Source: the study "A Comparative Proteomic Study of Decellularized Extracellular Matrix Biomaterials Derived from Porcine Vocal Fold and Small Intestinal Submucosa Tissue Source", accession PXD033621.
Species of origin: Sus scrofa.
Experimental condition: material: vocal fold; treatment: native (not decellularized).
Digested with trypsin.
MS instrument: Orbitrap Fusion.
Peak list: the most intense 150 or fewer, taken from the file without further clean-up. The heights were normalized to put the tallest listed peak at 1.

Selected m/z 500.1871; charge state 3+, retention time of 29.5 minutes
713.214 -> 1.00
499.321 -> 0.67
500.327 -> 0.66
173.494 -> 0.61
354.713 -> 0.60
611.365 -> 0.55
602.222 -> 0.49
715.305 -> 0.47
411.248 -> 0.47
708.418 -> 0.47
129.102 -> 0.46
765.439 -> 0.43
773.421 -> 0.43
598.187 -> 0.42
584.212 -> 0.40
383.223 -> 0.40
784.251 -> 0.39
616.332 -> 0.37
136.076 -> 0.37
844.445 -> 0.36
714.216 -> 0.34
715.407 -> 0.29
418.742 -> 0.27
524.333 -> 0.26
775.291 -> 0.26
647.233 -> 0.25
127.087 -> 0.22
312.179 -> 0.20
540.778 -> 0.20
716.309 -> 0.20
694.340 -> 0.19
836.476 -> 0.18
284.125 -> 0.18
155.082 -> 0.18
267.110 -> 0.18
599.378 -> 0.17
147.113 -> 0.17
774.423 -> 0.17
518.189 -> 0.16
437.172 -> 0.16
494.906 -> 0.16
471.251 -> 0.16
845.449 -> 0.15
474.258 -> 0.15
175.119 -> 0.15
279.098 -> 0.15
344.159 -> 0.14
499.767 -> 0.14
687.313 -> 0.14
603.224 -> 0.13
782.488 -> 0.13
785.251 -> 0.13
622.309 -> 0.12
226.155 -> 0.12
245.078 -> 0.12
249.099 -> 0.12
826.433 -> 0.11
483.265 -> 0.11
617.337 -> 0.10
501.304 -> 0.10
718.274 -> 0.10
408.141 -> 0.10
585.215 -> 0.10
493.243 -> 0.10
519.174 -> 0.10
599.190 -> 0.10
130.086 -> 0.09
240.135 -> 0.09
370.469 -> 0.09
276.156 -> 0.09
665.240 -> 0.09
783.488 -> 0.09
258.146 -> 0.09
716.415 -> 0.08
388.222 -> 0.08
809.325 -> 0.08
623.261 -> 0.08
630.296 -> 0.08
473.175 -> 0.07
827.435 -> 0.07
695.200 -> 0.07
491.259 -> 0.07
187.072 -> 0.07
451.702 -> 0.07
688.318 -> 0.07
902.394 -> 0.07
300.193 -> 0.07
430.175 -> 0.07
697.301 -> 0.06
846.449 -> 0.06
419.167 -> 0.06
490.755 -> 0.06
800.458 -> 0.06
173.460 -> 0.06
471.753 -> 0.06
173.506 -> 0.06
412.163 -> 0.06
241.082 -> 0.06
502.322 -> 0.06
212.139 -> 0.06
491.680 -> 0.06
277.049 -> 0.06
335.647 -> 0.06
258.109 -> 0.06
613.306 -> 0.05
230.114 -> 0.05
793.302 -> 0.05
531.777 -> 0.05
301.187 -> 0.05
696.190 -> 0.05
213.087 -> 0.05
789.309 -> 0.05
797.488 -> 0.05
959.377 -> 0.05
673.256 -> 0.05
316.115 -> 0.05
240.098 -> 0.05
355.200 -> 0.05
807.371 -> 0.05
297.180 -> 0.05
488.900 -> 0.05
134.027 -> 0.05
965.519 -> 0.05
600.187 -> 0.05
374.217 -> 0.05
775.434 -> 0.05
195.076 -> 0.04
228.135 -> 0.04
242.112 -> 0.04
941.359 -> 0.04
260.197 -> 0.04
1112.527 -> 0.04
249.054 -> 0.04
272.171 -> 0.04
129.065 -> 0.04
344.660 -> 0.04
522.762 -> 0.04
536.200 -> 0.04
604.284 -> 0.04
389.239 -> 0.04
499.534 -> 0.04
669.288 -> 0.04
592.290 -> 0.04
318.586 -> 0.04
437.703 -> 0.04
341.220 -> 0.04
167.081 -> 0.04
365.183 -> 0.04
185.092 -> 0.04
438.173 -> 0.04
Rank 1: EHYGDLADC[Carboxymethyl]C[Carboxymethyl]EK 0.99
Molecular formula: C60H87N15O26S2
Bonds covered: 9 of 11
Observed mass: 1497.539 Da
Fragment matches: y5 (713.214), b5 (602.222), b6 (715.305), y1-H2O (129.102), y4 (598.187), b5-H2O (584.212), y6 (784.251), immonium Y (136.076), y5 iso1 (714.216), b6 iso1 (716.309), b2 (267.110), y1 (147.113), y3 (437.172), a6 (687.313), b5 iso1 (603.224), y6 iso1 (785.251), b2-H2O (249.099), b5-H2O iso1 (585.215), y4 iso1 (599.190), y1-NH3 (130.086), y2 (276.156), y2-H2O (258.146), y5-H2O (695.200), a6 iso1 (688.318), b3 (430.175), b6-H2O (697.301), b3-H2O (412.163), y5-NH3 (696.190), y3 iso1 (438.173)
Likely interfering peptide: QEYDEAGPSIVHR/3 at m/z 500.91, with y1 (175.119), b2 (258.109), y2 (312.179), y3 (411.248), y4 (524.333), b4 (536.200), y5 (611.365), b5 (665.240), y6 (708.418), y7 (765.439), b7 (793.302), y8 (836.476), y9 (965.519)